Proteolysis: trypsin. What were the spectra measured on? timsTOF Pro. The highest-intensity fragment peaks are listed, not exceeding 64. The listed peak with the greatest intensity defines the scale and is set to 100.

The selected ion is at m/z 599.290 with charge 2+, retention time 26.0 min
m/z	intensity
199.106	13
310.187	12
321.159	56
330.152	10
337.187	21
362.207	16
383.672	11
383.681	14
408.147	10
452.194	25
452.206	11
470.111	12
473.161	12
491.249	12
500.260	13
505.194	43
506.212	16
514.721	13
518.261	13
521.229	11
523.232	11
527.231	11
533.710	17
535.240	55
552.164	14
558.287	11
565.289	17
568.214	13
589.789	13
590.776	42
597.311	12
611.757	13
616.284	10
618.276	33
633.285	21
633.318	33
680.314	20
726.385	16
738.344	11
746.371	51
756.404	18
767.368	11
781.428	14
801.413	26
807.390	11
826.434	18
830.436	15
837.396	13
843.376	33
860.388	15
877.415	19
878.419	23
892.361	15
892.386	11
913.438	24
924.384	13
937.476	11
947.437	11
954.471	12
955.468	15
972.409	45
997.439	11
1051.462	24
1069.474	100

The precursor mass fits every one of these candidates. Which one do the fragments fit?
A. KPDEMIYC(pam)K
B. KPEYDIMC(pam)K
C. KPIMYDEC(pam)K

The peptide is KPEYDIMC(pam)K (B). For the b and y ions, the match counts are 7 for A, 13 for B and 6 for C.

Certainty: 99%
Fragment annotation: 321.159 (y2), 337.187 (b3-H2O), 452.194 (y3), 500.260 (b4-H2O), 505.194 (int(PEYD)), 518.261 (b4), 521.229 (int(EYDI)), 535.240 (y8++), 565.289 (y4), 590.776 (precursor-NH3++), 618.276 (int(PEYDI)), 633.285 (b5), 680.314 (y5), 746.371 (b6), 843.376 (y6), 860.388 (b7-NH3), 877.415 (b7), 972.409 (y7), 1051.462 (b8), 1069.474 (y8)